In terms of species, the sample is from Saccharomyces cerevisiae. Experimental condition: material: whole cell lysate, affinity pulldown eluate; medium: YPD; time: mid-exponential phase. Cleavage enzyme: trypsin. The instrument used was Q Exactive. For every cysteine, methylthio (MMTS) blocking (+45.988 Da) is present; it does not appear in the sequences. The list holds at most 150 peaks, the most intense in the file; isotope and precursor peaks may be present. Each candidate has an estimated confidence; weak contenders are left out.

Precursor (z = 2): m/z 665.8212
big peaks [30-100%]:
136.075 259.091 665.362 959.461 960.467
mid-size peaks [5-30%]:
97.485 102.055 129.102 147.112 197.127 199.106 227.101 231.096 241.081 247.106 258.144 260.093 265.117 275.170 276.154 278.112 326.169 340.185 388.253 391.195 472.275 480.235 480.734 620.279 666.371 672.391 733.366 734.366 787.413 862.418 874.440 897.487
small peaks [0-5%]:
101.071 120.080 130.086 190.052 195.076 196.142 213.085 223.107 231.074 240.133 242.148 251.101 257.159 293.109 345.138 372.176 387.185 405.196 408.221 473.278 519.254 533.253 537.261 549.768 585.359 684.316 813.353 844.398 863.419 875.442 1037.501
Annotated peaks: 147.112 [y1]; 276.154 [y2]; 405.196 [y3]; 533.253 [y4]; 620.279 [y5]; 733.366 [y6]; 862.418 [y7]; 959.461 [y8]; 480.235 [y8(2+)]; 259.091 [b2]; 372.176 [b3]; 129.102 [y1-H2O]; 130.086 [y1-NH3]; 258.144 [y2-H2O]; 387.185 [y3-H2O]; 844.398 [y7-H2O]; 241.081 [b2-H2O]; 102.055 [a1]; 231.096 [a2]; 199.106 [int(PE-CO)]; 227.101 [int(PE)]; 340.185 [int(EIP)]; 345.138 [int(SQE)]; 684.316 [int(PELSQE)]; 101.071 [immonium Q]; 260.093 [b2 13C]; 480.734 [y8(2+) 13C]; 734.366 [y6 13C]; 863.419 [y7 13C]; 960.467 [y8 13C]
Match: EEIPELSQEEK
Confidence: 0.99
Calculated monoisotopic mass: 1329.6300 Da | Mass error: -1.6 ppm | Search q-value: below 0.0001 | Source protein: IML2-like protein YKR018C (YKR018C, P36114) | Position in protein: 11-21 | Protein's organism: Saccharomyces cerevisiae | Order not fixed by the main ion series: none